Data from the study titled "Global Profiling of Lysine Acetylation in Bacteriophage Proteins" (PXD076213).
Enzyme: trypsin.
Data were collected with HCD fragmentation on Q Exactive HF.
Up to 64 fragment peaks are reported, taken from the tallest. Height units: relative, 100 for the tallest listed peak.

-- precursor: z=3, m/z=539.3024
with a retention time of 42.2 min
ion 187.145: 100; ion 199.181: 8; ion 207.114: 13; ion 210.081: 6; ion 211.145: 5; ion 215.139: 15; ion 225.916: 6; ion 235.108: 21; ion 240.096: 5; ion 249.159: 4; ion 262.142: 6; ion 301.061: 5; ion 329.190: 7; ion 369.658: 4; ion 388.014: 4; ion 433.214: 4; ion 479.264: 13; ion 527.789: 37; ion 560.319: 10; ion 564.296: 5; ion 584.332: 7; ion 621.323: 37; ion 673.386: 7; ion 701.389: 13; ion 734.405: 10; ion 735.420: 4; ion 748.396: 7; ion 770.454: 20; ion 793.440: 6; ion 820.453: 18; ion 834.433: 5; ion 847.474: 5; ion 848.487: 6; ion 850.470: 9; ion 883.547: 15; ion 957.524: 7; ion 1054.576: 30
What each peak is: 262.142 [y2 +DK], 673.386 [y6], 820.453 [y7 +F], 957.524 [y8 +H], 479.264 [y8++], 1054.576 [y9 +P], 527.789 [y9++], 584.332 [y10++ +L], 701.389 [y12++ +AY], 215.139 [b2 +TL], 187.145 [a2], 207.114 [internal-AY-CO], 211.145 [internal-LP], 235.108 [internal-AY]
Proposed peptide: TLAYLPHFGLQLDK, secure, 99%
Elemental formula: C77H118N18O20
Bond coverage: 7 of 13
Precursor neutral mass: 1614.885 Da
Another precursor seems to contribute: KGFNIPLLIGGATTSK, charge 3, m/z 539.65; its peaks: 560.319 [b5], 621.323 [y7], 734.405 [y8], 770.454 [b7], 883.547 [b8]